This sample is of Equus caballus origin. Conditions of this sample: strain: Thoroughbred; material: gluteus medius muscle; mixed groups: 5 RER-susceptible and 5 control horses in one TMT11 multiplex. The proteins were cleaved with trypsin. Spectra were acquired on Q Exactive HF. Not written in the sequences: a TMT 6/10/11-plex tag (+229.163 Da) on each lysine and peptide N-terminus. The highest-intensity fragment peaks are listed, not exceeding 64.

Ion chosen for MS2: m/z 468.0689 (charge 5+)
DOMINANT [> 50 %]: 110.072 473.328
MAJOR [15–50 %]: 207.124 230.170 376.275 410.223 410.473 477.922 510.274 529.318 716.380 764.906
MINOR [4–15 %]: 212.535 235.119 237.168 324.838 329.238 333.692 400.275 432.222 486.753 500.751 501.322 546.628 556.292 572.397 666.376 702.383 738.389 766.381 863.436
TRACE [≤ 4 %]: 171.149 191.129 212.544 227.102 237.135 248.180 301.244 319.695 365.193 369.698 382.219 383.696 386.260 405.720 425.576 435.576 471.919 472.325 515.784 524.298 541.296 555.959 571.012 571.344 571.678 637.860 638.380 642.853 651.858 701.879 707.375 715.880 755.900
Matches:
#1 VAEHPQRPASEPHVVPK (99%)
Calculated monoisotopic mass: 2335.3166 Da | Precursor mass error: -3.6 ppm | Bonds covered: 13 of 16 | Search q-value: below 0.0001 | Protein: Titin (TTN, A0A5F5PKC5) | Residues: 605-621 | Protein's organism: Equus caballus | Order taken from the database: Q6-R7, P8-S10
Fragment annotation:
376.28: y_1
473.33: y_2
237.17: y_2(2+)
572.40: y_3
329.24: b_1
400.28: b_2
529.32: b_3
666.38: b_4
333.69: b_4(2+)
382.22: b_5(2+)
524.30: b_7(2+)
651.86: b_10(2+)
716.38: b_11(2+)
477.92: b_11(3+)
764.91: b_12(2+)
510.27: b_12(3+)
555.96: b_13(3+)
515.78: b_7-17(2+)
642.85: b_10-18(2+)
707.38: b_11-18(2+)
755.90: b_12-18(2+)
301.24: a_1
501.32: a_3
638.38: a_4
207.12: internal-HP-28
227.10: internal-EP
235.12: internal-HP
237.14: internal-HV
110.07: imm(H)
230.17: cleaved tag
556.29: b_13(3+) 13C